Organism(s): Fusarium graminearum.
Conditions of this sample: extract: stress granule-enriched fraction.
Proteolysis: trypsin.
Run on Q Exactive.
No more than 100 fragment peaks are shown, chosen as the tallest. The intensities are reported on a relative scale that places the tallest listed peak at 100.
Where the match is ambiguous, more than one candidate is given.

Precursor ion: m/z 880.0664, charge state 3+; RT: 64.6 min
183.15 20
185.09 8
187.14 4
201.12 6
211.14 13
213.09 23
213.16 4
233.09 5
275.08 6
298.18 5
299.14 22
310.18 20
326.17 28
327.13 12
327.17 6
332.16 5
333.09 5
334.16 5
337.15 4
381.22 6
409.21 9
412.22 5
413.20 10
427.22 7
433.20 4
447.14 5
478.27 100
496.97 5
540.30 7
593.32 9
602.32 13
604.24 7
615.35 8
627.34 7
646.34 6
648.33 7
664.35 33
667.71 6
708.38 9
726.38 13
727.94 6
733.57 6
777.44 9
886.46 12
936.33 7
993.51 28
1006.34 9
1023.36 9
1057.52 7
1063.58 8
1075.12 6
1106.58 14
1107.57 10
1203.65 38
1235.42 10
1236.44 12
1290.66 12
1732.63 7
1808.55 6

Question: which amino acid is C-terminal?
K, lysine.

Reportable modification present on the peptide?
Yes. Modification entry: carbamidomethylation on C5.

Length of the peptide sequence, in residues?
Residues: 22.

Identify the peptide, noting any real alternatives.
YYYNC[+57.0215]GDSPDLSPLDTLWPAYK (0.99)

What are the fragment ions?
{"int PL-CO": 183.15, "int SP": 185.09, "int LS": 201.12, "int PL": 211.14, "int PD": 213.09, "int NC[+57.0215]": 275.08, "int LSP": 298.18, "a2": 299.14, "y2": 310.18, "int PDL": 326.17, "b2": 327.13, "int PAY": 332.16, "int C[+57.0215]GD": 333.09, "y3": 381.22, "int SPDL": 413.20, "int PLDT": 427.22, "y4": 478.27, "int PLDTL": 540.30, "y10-H2O++": 593.32, "y10++": 602.32, "b4": 604.24, "y5": 664.35, "y6": 777.44, "b7": 936.33, "y8": 993.51, "b8-NH3": 1006.34, "b8": 1023.36, "y9": 1106.58, "y10": 1203.65, "b10": 1235.42, "y11": 1290.66}

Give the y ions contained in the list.
y2, y3, y4, y5, y6, y8, y9, y10 and y11.

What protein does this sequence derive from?
Transposase Tc1-like domain-containing protein (FUG_LOCUS18651, A0A2H3H1X8, Gibberella zeae), residues 293 to 314.